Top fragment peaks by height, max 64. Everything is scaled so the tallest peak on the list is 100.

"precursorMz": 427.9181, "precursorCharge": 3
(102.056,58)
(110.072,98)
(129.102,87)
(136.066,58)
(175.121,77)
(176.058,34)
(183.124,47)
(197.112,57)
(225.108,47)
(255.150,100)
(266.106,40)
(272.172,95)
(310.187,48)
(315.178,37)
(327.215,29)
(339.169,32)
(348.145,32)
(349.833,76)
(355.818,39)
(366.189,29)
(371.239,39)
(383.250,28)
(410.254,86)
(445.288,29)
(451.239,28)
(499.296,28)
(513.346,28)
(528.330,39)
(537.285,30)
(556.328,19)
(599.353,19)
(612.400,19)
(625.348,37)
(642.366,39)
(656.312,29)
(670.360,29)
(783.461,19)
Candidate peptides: {"GRITQNLQVPR": "confident, 99%"}
Elemental formula: C54H96N20O16 | Precursor error: +0.9 ppm | Bond coverage: 7 of 10 | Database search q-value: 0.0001 | Protein match: Sulfur carrier protein FdhD (fdhD, Q8NSY8) | Protein positions: 2-12 | Taxon: Corynebacterium glutamicum | Neutral mass: 1280.732 Da | Residues whose order the peaks leave open: G1-I3, T4-Q5
Identified fragments:
y1	175.121
y2-NH3	255.150
y2	272.172
b3-NH3	310.187
b3	327.215
y3	371.239
b4-H2O	410.254
y4	499.296
a5	528.330
b5	556.328
a6	642.366
b6	670.360
b7	783.461

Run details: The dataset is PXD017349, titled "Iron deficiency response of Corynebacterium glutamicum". The sample material stems from Corynebacterium glutamicum ATCC 13032. The study examines how the soil bacterium Corynebacterium glutamicum adjusts its proteome to iron limitation during growth in glucose minimal medium. Wild-type cells were grown with regular (36 µM) or low (1 µM) iron in biological triplicates, with technical replicates, and harvested in late exponential phase. They were analysed by shotgun nanoLC-MS/MS and SWATH-MS quantification. Recorded for this sample: strain: ATCC 13032; genotype: wild type; material: cells; medium: glucose minimal medium; time: late exponential phase; treatment: regular iron; dose: 36 µM iron. The protein sample was treated with trypsin for digestion. The measurements were made on TripleTOF 6600.